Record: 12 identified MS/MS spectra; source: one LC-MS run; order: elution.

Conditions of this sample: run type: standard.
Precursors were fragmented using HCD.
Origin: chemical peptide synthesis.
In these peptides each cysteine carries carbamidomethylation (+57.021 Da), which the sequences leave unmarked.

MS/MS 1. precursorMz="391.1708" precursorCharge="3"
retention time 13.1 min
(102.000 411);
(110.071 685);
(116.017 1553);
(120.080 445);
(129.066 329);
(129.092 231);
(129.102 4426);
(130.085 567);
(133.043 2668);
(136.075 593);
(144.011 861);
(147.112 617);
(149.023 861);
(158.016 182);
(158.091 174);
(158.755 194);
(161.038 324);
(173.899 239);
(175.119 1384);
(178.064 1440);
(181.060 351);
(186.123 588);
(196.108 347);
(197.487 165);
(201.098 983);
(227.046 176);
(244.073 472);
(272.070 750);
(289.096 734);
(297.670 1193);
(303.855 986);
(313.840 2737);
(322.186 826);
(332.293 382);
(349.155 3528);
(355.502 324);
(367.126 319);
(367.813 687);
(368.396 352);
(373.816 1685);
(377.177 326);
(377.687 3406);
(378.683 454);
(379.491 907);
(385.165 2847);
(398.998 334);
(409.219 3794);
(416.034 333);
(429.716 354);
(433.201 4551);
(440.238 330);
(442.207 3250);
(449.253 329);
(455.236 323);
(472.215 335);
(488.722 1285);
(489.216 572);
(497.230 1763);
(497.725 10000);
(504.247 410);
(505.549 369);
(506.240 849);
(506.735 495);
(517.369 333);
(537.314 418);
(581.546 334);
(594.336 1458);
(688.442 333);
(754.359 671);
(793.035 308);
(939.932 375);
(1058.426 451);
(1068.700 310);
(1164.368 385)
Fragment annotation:
175.12 → y(1)
322.19 → y(2)
409.22 → y(3)
537.31 → y(4)
594.34 → y(5)
297.67 → y(5)²⁺
754.36 → y(6)
377.69 → y(6)²⁺
442.21 → y(7)²⁺
506.24 → y(8)²⁺
289.10 → b(2)
158.09 → y(1)-NH3
196.11 → y(3)-H2O²⁺
433.20 → y(7)-H2O²⁺
497.23 → y(8)-H2O²⁺
497.73 → y(8)-NH3²⁺
272.07 → b(2)-NH3
133.04 → a(1)
385.17 → precursor-H2O³⁺
186.12 → internal GK
120.08 → imm(F)
Proposed sequence: CQECGKSFR
Reliability: confident
Other contenders: none found
PTMs: only the fixed ones
Precursor neutral mass: 1170.491 Da

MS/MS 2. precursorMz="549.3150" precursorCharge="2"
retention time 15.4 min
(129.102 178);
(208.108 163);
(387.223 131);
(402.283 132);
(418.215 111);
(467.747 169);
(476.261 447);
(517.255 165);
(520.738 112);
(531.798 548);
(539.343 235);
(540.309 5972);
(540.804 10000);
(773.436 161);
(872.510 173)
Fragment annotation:
402.28 → y(3)
539.34 → y(4)
773.44 → y(6)
387.22 → y(6)²⁺
872.51 → y(7)
476.26 → b(8)²⁺
129.10 → y(1)-H2O
208.11 → b(2)-H2O
418.22 → b(7)-NH3²⁺
467.75 → b(8)-NH3²⁺
540.31 → precursor-H2O²⁺
540.80 → precursor-NH3²⁺
Proposed sequence: QPVSFHRVK
Reliability: confident
Other contenders: none found
PTMs: none
Precursor neutral mass: 1096.615 Da

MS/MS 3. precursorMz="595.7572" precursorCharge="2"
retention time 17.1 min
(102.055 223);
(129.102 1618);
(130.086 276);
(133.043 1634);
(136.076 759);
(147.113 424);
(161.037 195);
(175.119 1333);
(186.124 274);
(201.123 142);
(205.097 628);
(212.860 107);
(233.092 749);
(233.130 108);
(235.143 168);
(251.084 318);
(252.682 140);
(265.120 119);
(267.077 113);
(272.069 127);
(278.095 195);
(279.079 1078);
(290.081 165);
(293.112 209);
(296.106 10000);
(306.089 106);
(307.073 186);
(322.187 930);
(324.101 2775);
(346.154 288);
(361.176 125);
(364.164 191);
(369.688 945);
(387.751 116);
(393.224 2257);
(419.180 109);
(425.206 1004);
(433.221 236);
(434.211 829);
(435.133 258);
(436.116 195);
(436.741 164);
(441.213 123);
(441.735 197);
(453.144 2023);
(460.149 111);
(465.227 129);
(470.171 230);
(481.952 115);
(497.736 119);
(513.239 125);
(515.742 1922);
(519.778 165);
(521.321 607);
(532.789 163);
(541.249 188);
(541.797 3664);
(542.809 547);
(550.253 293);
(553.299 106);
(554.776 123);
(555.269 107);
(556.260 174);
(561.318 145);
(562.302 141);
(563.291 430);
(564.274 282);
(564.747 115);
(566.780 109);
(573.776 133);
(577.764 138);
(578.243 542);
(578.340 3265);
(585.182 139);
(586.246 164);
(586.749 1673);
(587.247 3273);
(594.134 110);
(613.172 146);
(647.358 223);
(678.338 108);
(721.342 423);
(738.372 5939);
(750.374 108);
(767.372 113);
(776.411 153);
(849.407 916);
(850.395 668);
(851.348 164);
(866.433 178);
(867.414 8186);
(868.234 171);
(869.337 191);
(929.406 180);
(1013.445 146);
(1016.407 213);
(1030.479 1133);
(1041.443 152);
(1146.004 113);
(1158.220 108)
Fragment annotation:
175.12 → y(1)
322.19 → y(2)
393.22 → y(3)
521.32 → y(4)
578.34 → y(5)
738.37 → y(6)
369.69 → y(6)²⁺
867.41 → y(7)
434.21 → y(7)²⁺
1030.48 → y(8)
515.74 → y(8)²⁺
324.10 → b(2)
453.14 → b(3)
613.17 → b(4)
561.32 → y(5)-NH3
721.34 → y(6)-NH3
361.18 → y(6)-NH3²⁺
849.41 → y(7)-H2O
850.40 → y(7)-NH3
425.21 → y(7)-H2O²⁺
1013.45 → y(8)-NH3
306.09 → b(2)-H2O
435.13 → b(3)-H2O
133.04 → a(1)
296.11 → a(2)
585.18 → a(4)
586.75 → precursor-H2O²⁺
587.25 → precursor-NH3²⁺
186.12 → internal GK
265.12 → internal YE-CO
272.07 → internal EC-H2O
290.08 → internal EC
293.11 → internal YE
346.15 → internal CGK
102.06 → imm(E)
136.08 → imm(Y)
Proposed sequence: CYECGKAFR
Reliability: confident
Other contenders: none found
PTMs: only the fixed ones
Precursor neutral mass: 1189.500 Da

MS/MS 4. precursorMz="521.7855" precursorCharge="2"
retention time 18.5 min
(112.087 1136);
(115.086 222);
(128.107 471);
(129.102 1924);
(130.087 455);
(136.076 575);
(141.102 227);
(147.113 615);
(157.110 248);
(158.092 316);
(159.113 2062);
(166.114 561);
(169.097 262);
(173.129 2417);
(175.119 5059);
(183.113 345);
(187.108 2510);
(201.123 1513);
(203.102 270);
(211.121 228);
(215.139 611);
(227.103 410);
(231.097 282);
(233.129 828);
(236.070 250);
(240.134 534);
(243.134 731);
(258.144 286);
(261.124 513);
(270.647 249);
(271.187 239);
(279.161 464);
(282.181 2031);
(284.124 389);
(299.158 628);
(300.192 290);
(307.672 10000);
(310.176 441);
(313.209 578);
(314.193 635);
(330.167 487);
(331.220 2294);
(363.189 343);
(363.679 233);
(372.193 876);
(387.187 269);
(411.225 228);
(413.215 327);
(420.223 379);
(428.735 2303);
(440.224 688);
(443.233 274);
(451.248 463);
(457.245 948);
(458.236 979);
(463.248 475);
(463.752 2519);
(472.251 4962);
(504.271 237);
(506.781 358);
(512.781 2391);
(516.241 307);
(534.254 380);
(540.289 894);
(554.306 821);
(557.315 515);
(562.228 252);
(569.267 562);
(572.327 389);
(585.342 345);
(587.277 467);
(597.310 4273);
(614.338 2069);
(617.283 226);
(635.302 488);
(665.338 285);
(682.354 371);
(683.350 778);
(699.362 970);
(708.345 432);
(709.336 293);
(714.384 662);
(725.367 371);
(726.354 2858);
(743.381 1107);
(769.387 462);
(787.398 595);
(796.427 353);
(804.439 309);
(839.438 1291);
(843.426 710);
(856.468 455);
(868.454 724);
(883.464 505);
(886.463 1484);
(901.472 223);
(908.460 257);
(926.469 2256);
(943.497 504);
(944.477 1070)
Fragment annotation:
175.12 → y(1)
331.22 → y(2)
557.32 → y(4)
279.16 → y(4)²⁺
614.34 → y(5)
307.67 → y(5)²⁺
743.38 → y(6)
372.19 → y(6)²⁺
856.47 → y(7)
428.74 → y(7)²⁺
943.50 → y(8)
472.25 → y(8)²⁺
187.11 → b(2)
300.19 → b(3)
868.45 → b(8)
157.11 → y(1)-H2O
158.09 → y(1)-NH3
313.21 → y(2)-H2O
314.19 → y(2)-NH3
443.23 → y(3)-NH3
540.29 → y(4)-NH3
270.65 → y(4)-NH3²⁺
597.31 → y(5)-NH3
299.16 → y(5)-NH3²⁺
725.37 → y(6)-H2O
726.35 → y(6)-NH3
363.19 → y(6)-H2O²⁺
363.68 → y(6)-NH3²⁺
839.44 → y(7)-NH3
420.22 → y(7)-NH3²⁺
926.47 → y(8)-NH3
463.25 → y(8)-H2O²⁺
169.10 → b(2)-H2O
282.18 → b(3)-H2O
411.23 → b(4)-H2O
159.11 → a(2)
512.78 → precursor-H2O²⁺
173.13 → internal SL-CO
183.11 → internal SL-H2O
201.12 → internal SL
215.14 → internal LE-CO
227.10 → internal PE
243.13 → internal LE
284.12 → internal EGP
330.17 → internal SLE
387.19 → internal SLEG
440.22 → internal GPER
112.09 → imm(R-NH3)
Proposed sequence: VSLEGPERR
Reliability: confident
Other contenders: none found
PTMs: none
Precursor neutral mass: 1041.556 Da

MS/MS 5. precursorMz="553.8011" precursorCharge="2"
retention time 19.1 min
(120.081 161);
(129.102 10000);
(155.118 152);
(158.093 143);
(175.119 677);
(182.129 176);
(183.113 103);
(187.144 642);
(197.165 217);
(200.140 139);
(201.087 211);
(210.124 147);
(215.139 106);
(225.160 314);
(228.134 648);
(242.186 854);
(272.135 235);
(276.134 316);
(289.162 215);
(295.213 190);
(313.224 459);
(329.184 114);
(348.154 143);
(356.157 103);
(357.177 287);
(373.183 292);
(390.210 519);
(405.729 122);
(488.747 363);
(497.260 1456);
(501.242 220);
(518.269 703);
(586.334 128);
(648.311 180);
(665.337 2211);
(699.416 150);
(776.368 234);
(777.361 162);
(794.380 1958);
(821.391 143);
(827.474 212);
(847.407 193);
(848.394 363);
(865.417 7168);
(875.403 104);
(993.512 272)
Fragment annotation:
175.12 → y(1)
289.16 → y(2)
390.21 → y(3)
518.27 → y(4)
665.34 → y(5)
794.38 → y(6)
865.42 → y(7)
993.51 → y(8)
497.26 → y(8)²⁺
242.19 → b(2)
313.22 → b(3)
158.09 → y(1)-NH3
272.14 → y(2)-NH3
373.18 → y(3)-NH3
501.24 → y(4)-NH3
648.31 → y(5)-NH3
776.37 → y(6)-H2O
777.36 → y(6)-NH3
847.41 → y(7)-H2O
848.39 → y(7)-NH3
488.75 → y(8)-NH3²⁺
225.16 → b(2)-NH3
295.21 → b(3)-H2O
200.14 → internal KA
201.09 → internal AE
276.13 → internal FQ
329.18 → internal KAE
348.15 → internal AEF
120.08 → imm(F)
Proposed sequence: LKAEFQTNR
Reliability: confident
Other contenders: none found
PTMs: none
Precursor neutral mass: 1105.588 Da

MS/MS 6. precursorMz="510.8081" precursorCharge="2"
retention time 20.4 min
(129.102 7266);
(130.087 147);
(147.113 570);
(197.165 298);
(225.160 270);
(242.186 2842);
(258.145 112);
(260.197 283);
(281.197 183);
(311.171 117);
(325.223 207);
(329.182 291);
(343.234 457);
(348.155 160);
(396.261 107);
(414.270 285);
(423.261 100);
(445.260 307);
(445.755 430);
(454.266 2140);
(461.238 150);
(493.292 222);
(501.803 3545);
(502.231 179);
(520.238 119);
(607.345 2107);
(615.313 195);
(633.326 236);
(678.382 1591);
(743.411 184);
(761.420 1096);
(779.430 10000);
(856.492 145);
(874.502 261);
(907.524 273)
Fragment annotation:
147.11 → y(1)
260.20 → y(2)
423.26 → y(3)
607.35 → y(5)
678.38 → y(6)
779.43 → y(7)
907.52 → y(8)
454.27 → y(8)²⁺
242.19 → b(2)
343.23 → b(3)
414.27 → b(4)
761.42 → b(7)
874.50 → b(8)
129.10 → y(1)-H2O
130.09 → y(1)-NH3
445.26 → y(8)-H2O²⁺
445.76 → y(8)-NH3²⁺
225.16 → b(2)-NH3
325.22 → b(3)-H2O
396.26 → b(4)-H2O
743.41 → b(7)-H2O
856.49 → b(8)-H2O
501.80 → precursor-H2O²⁺
348.16 → internal PSY
461.24 → internal PSYI
Proposed sequence: LKTAPSYIK
Reliability: confident
Other contenders: none found
PTMs: none
Precursor neutral mass: 1019.602 Da

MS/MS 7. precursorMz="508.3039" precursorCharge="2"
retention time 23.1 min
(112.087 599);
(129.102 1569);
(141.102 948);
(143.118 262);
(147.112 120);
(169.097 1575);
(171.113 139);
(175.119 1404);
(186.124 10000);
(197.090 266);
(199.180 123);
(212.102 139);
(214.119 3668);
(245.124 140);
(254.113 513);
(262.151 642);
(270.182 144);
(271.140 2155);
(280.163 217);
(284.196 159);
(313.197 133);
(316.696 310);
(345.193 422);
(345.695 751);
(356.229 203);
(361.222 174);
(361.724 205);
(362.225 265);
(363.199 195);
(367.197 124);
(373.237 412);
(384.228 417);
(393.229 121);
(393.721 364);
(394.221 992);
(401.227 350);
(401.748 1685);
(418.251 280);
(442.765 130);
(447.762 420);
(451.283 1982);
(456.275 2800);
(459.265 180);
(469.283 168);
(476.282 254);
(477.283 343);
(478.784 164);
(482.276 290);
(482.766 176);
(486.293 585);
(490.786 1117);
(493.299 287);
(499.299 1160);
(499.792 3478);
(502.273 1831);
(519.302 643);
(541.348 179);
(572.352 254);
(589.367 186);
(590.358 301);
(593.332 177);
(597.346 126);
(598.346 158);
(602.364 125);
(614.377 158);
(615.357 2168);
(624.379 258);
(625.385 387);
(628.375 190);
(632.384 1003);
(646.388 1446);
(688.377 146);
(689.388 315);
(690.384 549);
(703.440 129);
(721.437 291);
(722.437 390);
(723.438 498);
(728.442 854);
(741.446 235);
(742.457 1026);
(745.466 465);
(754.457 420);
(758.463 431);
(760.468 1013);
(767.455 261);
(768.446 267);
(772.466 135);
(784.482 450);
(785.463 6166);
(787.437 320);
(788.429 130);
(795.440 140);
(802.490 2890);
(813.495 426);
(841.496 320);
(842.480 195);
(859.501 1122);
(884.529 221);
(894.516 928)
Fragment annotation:
175.12 → y(1)
262.15 → y(2)
418.25 → y(3)
519.30 → y(4)
632.38 → y(5)
316.70 → y(5)²⁺
745.47 → y(6)
373.24 → y(6)²⁺
802.49 → y(7)
401.75 → y(7)²⁺
451.28 → y(8)²⁺
214.12 → b(2)
271.14 → b(3)
384.23 → b(4)
754.46 → b(7)
841.50 → b(8)
245.12 → y(2)-NH3
401.23 → y(3)-NH3
502.27 → y(4)-NH3
614.38 → y(5)-H2O
615.36 → y(5)-NH3
728.44 → y(6)-NH3
784.48 → y(7)-H2O
785.46 → y(7)-NH3
884.53 → y(8)-NH3
442.77 → y(8)-NH3²⁺
197.09 → b(2)-NH3
254.11 → b(3)-NH3
367.20 → b(4)-NH3
186.12 → a(2)
356.23 → a(4)
813.50 → a(8)
499.30 → precursor-H2O²⁺
499.79 → precursor-NH3²⁺
143.12 → internal GL-CO
171.11 → internal GL
270.18 → internal VGL
284.20 → internal GLL
112.09 → imm(R-NH3)
Proposed sequence: NVGLLTRSR
Reliability: confident
Other contenders: none found
PTMs: none
Precursor neutral mass: 1014.593 Da

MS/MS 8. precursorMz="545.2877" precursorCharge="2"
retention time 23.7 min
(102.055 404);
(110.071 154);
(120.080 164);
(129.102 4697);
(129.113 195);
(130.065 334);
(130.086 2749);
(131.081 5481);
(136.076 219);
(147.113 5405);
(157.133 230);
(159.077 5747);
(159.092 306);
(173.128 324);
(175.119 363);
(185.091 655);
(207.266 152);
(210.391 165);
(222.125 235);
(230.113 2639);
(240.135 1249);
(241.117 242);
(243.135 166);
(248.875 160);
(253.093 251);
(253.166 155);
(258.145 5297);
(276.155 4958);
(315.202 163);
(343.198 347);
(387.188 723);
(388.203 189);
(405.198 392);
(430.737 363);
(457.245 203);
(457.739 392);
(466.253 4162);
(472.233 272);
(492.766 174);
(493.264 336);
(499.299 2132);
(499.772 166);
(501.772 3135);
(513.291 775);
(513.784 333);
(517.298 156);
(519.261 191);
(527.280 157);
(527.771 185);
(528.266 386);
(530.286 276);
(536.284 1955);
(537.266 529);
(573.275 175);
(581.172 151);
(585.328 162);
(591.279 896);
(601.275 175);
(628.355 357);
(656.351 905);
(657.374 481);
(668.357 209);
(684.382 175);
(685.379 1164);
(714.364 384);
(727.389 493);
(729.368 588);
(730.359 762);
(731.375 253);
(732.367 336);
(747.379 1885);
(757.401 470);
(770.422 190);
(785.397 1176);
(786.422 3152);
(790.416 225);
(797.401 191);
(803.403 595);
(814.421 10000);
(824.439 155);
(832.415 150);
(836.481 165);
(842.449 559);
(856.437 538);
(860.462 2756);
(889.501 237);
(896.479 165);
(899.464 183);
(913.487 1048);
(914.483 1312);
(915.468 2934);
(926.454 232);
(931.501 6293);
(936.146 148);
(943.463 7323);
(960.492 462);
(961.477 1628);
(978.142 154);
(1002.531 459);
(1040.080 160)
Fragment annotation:
147.11 → y(1)
276.16 → y(2)
405.20 → y(3)
591.28 → y(4)
747.38 → y(5)
860.46 → y(6)
430.74 → y(6)²⁺
931.50 → y(7)
466.25 → y(7)²⁺
1002.53 → y(8)
501.77 → y(8)²⁺
159.08 → b(2)
230.11 → b(3)
343.20 → b(4)
499.30 → b(5)
685.38 → b(6)
814.42 → b(7)
943.46 → b(8)
472.23 → b(8)²⁺
129.10 → y(1)-H2O
130.09 → y(1)-NH3
258.15 → y(2)-H2O
387.19 → y(3)-H2O
729.37 → y(5)-H2O
730.36 → y(5)-NH3
842.45 → y(6)-H2O
913.49 → y(7)-H2O
457.25 → y(7)-H2O²⁺
457.74 → y(7)-NH3²⁺
492.77 → y(8)-H2O²⁺
668.36 → b(6)-NH3
797.40 → b(7)-NH3
131.08 → a(2)
315.20 → a(4)
786.42 → a(7)
915.47 → a(8)
536.28 → precursor-H2O²⁺
601.28 → internal RWEE
102.06 → imm(E)
129.11 → imm(R)
159.09 → imm(W)
Proposed sequence: SAALRWEEK
Reliability: confident
Other contenders: none found
PTMs: none
Precursor neutral mass: 1088.561 Da

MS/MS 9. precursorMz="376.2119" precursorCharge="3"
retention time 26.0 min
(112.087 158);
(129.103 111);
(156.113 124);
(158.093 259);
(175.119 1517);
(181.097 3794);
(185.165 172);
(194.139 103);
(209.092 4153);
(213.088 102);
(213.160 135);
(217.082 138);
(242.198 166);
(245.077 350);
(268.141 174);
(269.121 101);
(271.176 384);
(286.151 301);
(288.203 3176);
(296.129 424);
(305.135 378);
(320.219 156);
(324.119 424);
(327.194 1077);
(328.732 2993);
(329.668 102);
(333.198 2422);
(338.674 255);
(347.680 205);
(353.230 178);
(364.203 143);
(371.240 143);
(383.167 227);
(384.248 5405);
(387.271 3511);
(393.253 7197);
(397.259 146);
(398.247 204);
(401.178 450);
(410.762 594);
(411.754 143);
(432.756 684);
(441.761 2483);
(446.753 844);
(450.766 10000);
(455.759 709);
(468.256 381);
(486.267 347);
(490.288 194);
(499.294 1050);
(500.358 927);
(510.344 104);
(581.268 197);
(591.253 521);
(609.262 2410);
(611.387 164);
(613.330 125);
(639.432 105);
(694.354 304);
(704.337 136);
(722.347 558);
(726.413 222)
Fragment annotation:
175.12 → y(1)
288.20 → y(2)
387.27 → y(3)
194.14 → y(3)²⁺
500.36 → y(4)
328.73 → y(5)²⁺
393.25 → y(6)²⁺
450.77 → y(7)²⁺
499.29 → y(8)²⁺
333.20 → y(8)³⁺
158.09 → y(1)-NH3
271.18 → y(2)-NH3
639.43 → y(5)-NH3
320.22 → y(5)-NH3²⁺
384.25 → y(6)-H2O²⁺
441.76 → y(7)-H2O²⁺
490.29 → y(8)-H2O²⁺
209.09 → b(2)-H2O
324.12 → b(3)-H2O
609.26 → b(5)-H2O
305.14 → b(5)-H2O²⁺
722.35 → b(6)-H2O
185.17 → internal IV-CO
213.09 → internal PD
213.16 → internal IV
217.08 → internal DE-CO
245.08 → internal DE
268.14 → internal ER-H2O
286.15 → internal ER
383.17 → internal DER-H2O
401.18 → internal DER
112.09 → imm(R-NH3)
Proposed sequence: EPDERIVLR
Reliability: confident
Other contenders: none found
PTMs: none
Precursor neutral mass: 1125.614 Da

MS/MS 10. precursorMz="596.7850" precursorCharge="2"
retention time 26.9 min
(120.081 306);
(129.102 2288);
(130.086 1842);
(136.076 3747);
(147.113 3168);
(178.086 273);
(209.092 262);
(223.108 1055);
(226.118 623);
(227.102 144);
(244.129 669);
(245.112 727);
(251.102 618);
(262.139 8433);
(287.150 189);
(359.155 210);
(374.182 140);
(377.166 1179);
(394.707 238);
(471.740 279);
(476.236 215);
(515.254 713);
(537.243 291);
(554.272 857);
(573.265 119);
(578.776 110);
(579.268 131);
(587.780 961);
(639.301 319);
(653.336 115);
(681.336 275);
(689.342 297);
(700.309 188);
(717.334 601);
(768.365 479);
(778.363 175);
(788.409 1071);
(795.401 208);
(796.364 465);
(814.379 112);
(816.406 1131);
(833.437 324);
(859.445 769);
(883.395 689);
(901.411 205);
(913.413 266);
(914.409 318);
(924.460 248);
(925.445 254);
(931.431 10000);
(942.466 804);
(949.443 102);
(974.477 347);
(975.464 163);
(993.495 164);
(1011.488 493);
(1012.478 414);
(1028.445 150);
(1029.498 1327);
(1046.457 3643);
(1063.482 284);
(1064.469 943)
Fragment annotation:
147.11 → y(1)
262.14 → y(2)
377.17 → y(3)
476.24 → y(4)
639.30 → y(5)
795.40 → y(6)
942.47 → y(7)
471.74 → y(7)²⁺
1029.50 → y(8)
515.25 → y(8)²⁺
251.10 → b(2)
554.27 → b(4)
717.33 → b(5)
816.41 → b(6)
931.43 → b(7)
1046.46 → b(8)
129.10 → y(1)-H2O
130.09 → y(1)-NH3
244.13 → y(2)-H2O
245.11 → y(2)-NH3
359.16 → y(3)-H2O
924.46 → y(7)-H2O
925.45 → y(7)-NH3
1011.49 → y(8)-H2O
1012.48 → y(8)-NH3
537.24 → b(4)-NH3
700.31 → b(5)-NH3
913.41 → b(7)-H2O
914.41 → b(7)-NH3
1028.45 → b(8)-H2O
223.11 → a(2)
689.34 → a(5)
788.41 → a(6)
587.78 → precursor-H2O²⁺
120.08 → imm(F)
136.08 → imm(Y)
Proposed sequence: YSFRYVDDK
Reliability: confident
Other contenders: none found
PTMs: none
Precursor neutral mass: 1191.555 Da

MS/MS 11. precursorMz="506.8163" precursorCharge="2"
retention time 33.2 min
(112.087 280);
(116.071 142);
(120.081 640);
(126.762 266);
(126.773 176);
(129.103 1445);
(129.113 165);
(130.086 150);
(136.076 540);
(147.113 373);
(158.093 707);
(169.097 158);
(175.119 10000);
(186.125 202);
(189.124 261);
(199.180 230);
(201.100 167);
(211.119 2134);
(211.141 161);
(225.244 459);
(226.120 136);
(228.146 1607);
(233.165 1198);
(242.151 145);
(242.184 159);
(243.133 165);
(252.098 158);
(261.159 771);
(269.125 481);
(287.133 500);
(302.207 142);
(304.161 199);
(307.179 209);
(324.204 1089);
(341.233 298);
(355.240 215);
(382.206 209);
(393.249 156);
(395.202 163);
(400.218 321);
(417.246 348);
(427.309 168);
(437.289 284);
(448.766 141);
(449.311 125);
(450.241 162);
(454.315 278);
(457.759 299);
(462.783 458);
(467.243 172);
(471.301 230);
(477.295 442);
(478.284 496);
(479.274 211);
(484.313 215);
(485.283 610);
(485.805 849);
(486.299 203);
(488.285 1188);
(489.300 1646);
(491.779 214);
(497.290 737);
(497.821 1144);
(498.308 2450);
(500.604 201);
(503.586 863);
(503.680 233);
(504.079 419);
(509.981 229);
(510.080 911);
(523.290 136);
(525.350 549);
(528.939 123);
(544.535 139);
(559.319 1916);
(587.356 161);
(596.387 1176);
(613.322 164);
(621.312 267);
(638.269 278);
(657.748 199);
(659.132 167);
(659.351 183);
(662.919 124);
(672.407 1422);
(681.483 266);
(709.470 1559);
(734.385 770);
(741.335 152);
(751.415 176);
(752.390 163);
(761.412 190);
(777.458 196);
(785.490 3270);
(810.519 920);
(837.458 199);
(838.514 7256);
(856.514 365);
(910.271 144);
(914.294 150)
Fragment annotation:
175.12 → y(1)
304.16 → y(2)
417.25 → y(3)
488.29 → y(4)
559.32 → y(5)
672.41 → y(6)
785.49 → y(7)
393.25 → y(7)²⁺
471.30 → y(8)²⁺
228.15 → b(2)
341.23 → b(3)
454.32 → b(4)
525.35 → b(5)
596.39 → b(6)
709.47 → b(7)
355.24 → b(7)²⁺
838.51 → b(8)
158.09 → y(1)-NH3
287.13 → y(2)-NH3
400.22 → y(3)-NH3
462.78 → y(8)-NH3²⁺
211.12 → b(2)-NH3
324.20 → b(3)-NH3
437.29 → b(4)-NH3
681.48 → a(7)
810.52 → a(8)
498.31 → precursor-NH3²⁺
243.13 → internal LE
112.09 → imm(R-NH3)
129.11 → imm(R)
Proposed sequence: ARLLAALER
Reliability: confident
Other contenders: none found
PTMs: none
Precursor neutral mass: 1011.618 Da

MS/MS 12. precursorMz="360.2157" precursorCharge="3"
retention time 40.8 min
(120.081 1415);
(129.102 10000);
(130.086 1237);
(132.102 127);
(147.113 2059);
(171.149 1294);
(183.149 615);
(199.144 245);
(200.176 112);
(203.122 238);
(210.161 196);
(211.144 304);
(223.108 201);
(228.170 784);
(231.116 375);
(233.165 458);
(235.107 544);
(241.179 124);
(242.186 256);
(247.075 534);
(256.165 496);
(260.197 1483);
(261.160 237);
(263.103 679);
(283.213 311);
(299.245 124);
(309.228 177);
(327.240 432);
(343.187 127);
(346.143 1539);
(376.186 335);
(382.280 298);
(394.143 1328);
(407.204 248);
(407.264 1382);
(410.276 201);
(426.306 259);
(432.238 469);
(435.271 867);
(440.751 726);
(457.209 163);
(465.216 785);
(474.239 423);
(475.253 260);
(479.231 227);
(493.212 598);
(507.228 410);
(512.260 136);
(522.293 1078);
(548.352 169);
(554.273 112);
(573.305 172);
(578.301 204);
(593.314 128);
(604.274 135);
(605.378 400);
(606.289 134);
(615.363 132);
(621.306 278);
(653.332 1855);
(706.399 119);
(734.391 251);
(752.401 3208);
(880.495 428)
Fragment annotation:
147.11 → y(1)
260.20 → y(2)
407.26 → y(3)
522.29 → y(4)
653.33 → y(5)
752.40 → y(6)
880.50 → y(7)
440.75 → y(7)²⁺
199.14 → b(2)
327.24 → b(3)
426.31 → b(4)
129.10 → y(1)-H2O
130.09 → y(1)-NH3
242.19 → y(2)-H2O
734.39 → y(6)-H2O
432.24 → y(7)-NH3²⁺
309.23 → b(3)-H2O
171.15 → a(2)
299.25 → a(3)
200.18 → internal VK-CO
203.12 → internal VM-CO
228.17 → internal VK
231.12 → internal VM
233.17 → internal FL-CO
235.11 → internal DF-CO
247.08 → internal MD
261.16 → internal FL
263.10 → internal DF
346.14 → internal VMD
376.19 → internal DFL
394.14 → internal MDF
474.24 → internal KVMD
493.21 → internal VMDF
507.23 → internal MDFL
120.08 → imm(F)
Proposed sequence: VVKVMDFLK
Reliability: confident
Other contenders: none found
PTMs: none
Precursor neutral mass: 1077.625 Da